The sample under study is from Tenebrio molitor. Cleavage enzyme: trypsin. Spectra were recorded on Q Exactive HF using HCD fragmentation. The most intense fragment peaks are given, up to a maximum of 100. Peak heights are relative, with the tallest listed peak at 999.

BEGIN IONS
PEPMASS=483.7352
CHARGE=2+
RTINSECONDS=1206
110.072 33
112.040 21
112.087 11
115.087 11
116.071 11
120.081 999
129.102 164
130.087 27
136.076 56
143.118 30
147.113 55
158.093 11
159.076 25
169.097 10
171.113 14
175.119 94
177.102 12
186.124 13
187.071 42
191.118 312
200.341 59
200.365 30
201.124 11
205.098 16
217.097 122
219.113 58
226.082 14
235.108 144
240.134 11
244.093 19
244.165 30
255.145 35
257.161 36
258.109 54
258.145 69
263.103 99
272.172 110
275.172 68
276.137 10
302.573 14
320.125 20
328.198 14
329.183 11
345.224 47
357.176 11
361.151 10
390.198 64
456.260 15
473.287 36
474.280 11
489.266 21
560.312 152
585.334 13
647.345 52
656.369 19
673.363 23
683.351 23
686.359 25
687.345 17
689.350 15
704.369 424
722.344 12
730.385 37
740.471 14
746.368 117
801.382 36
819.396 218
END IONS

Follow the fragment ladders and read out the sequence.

For the precursor at m/z 483.7352 in charge state 2+, the neutral mass is 965.456 Da.

The y series is read from the C-terminus and starts from water plus a proton (19.018):
y1 175.119: +156.101 = R
y3 345.224: +170.105 = maybe A + V, or G + L/I; order not shown
y4 473.287: +128.063 = Q
y5 560.312: +87.025 = S
y6 647.345: +87.033 = S
y7 704.369: +57.024 = G
y8 819.396: +115.027 = D
From: last y ion; to: whole peptide (MH+); difference: 147.07 = F

Here is the b series, read from the N-terminus and starting from a proton (1.007):
b2 263.103: +262.096 = maybe D + F, or M + M; order not shown
b3 320.125: +57.022 = G

The steps fix FDGSSQ[170.105 Da]R, where a mass stands for residues that they leave open.

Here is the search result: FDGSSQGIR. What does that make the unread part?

170.105 = GI (calculated 170.106)
Peptide mass: 965.457 Da (calculated).

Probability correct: 0.99
Fragment ions:
m/z 175.119: y1
m/z 345.224: y3
m/z 473.287: y4
m/z 560.312: y5
m/z 647.345: y6
m/z 704.369: y7
m/z 819.396: y8
m/z 263.103: b2
m/z 320.125: b3
m/z 158.093: y1-NH3
m/z 328.198: y3-NH3
m/z 456.260: y4-NH3
m/z 686.359: y7-H2O
m/z 687.345: y7-NH3
m/z 801.382: y8-H2O
m/z 235.108: a2
m/z 143.118: int(GI-CO)
m/z 171.113: int(GI)
m/z 112.087: imm(R-NH3)
m/z 120.081: imm(F)